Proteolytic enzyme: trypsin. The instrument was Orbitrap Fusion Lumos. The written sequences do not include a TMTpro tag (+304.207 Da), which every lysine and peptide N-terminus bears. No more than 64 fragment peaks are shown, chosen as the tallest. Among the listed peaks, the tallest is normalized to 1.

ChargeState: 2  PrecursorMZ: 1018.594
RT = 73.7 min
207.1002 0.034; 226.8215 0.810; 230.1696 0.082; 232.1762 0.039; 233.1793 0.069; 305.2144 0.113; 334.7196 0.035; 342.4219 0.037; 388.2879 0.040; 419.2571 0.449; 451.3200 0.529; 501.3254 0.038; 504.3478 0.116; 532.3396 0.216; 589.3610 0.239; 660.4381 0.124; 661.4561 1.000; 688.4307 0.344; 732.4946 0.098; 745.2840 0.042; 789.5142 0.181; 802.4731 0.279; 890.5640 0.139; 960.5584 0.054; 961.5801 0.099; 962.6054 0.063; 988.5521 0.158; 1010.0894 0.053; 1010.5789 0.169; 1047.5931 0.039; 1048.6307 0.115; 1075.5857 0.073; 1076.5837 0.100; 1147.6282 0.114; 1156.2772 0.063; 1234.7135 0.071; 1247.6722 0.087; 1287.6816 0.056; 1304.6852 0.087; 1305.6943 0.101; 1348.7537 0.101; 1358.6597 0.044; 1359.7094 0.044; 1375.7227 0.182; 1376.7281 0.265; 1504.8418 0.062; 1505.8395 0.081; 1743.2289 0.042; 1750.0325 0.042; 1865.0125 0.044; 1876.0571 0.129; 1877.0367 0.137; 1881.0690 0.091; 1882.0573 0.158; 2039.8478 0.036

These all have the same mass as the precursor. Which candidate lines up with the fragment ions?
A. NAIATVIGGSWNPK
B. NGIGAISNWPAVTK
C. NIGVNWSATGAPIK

C, i.e. NIGVNWSATGAPIK. Matched ions (b and y): 2 for A, 3 for B and 19 for C.

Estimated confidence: almost certain
Labelled peaks:
  305.21 tag ion
  419.26 b1
  451.32 y1
  504.35 a2
  532.34 b2
  589.36 b3
  660.44 a4
  661.46 y3
  688.43 b4
  732.49 y4
  789.51 y5
  802.47 b5
  890.56 y6
  960.56 a6
  988.55 b6
  1047.59 a7
  1048.63 y8
  1075.59 b7
  1234.71 y9
  1247.67 b9
  1304.69 b10
  1305.69 b10 isotope
  1348.75 y10
  1375.72 b11
  1376.73 b11 isotope
  1504.84 y12
  1505.84 y12 isotope